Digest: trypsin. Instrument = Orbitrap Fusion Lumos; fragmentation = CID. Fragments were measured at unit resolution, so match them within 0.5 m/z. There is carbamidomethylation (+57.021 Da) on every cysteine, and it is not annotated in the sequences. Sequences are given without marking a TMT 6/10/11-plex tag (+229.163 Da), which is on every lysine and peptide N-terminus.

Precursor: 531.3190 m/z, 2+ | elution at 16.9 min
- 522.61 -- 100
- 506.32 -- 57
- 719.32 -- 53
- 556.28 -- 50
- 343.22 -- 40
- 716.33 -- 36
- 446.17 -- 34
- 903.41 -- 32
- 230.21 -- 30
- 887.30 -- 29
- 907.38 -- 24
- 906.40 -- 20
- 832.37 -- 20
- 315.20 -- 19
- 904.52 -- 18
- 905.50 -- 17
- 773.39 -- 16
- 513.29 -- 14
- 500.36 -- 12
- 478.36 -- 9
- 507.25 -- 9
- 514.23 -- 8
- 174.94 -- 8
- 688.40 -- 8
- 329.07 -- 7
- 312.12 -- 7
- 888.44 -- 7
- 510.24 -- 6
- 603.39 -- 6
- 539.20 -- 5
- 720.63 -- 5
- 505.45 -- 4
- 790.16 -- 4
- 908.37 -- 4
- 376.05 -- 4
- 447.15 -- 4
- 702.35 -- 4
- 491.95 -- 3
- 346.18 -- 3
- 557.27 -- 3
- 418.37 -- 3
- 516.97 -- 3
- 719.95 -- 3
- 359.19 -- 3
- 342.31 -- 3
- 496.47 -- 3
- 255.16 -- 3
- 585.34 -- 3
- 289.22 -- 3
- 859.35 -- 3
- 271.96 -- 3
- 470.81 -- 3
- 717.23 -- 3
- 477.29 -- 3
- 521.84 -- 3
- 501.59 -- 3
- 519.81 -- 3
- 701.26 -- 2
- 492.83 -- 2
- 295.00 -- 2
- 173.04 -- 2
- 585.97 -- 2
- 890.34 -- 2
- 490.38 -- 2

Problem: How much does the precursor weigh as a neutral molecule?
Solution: Neutral mass: 1060.623 Da; formula: (m/z − 1.00728) × 2.

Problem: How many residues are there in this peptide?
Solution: A total of 7 residues.

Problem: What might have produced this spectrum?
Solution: LYPIGNR
Match confidence: 0.99
Next best: none

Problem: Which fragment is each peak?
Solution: 522.61 parent-H2O 2+ | 506.32 b2 | 719.32 y6 | 556.28 y5 | 343.22 b1 | 716.33 b4 | 230.21 y4 2+ | 887.30 b6 | 315.20 a1 | 773.39 b5 | 478.36 a2 | 507.25 b2 iso1 | 174.94 y1 | 688.40 a4 | 329.07 y3-NH3 | 888.44 b6 iso1 | 603.39 b3 | 539.20 y5-NH3 | 702.35 y6-NH3 | 346.18 y3 | 557.27 y5 iso1 | 585.34 b3-H2O | 289.22 y2 | 717.23 b4 iso1 | 701.26 y6-H2O

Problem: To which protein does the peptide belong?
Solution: Cytochrome P450 3A41 (Cyp3a41a, Q9JMA7), residues 367 to 373.